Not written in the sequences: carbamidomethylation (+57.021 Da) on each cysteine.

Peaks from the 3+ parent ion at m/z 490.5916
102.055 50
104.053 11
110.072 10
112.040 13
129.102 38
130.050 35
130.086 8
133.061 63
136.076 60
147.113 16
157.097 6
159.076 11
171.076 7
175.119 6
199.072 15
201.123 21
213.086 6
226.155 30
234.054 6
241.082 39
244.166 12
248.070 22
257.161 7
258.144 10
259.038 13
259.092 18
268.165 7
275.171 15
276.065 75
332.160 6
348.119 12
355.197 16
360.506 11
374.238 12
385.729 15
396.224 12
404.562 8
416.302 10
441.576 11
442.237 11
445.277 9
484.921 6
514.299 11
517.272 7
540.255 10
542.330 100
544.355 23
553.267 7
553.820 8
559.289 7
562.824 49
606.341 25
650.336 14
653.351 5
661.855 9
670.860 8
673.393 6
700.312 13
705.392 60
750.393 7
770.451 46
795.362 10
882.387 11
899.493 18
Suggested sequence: [Acetyl]-SESPKEPEQLRK
Confidence in the match: 0.99
Modified residues: acetylation on the N-terminus
Precursor error: +0.5 ppm
Share of listed intensity explained: 39%
Bonds covered: 10 of 11
Order not shown by the fragments: L10-R11
Peaks accounted for: a1 = 102.06, y1-H2O = 129.10, b1 = 130.05, y1-NH3 = 130.09, y1 = 147.11, b2-H2O = 241.08, b2 = 259.09, int(PKE) = 355.20, y6^2 = 385.73, y10^3 = 404.56, y3 = 416.30, prec-NH3^3 = 484.92, y8^2 = 514.30, y4 = 544.36, b5-H2O = 553.27, y9-H2O^2 = 553.82, y9^2 = 562.82, y10^2 = 606.34, y11-H2O^2 = 661.86, y11^2 = 670.86, y5 = 673.39, b6 = 700.31, y6 = 770.45, y7 = 899.49
Likely co-fragmented peptide: DCYPAVQK, 2+, precursor 490.73. Ions: y2 = 275.17, b2 = 276.07, y3 = 374.24, y4 = 445.28, y5 = 542.33, y6 = 705.39

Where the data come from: The sample analysed here came from Homo sapiens. Recorded for this sample: run type: fraction series; strain: Hep3B; material: cells; health: hepatocellular carcinoma; method: Q Exactive, data-dependent LC-MS/MS; fraction: fraction 17. Ion dissociation was performed by HCD.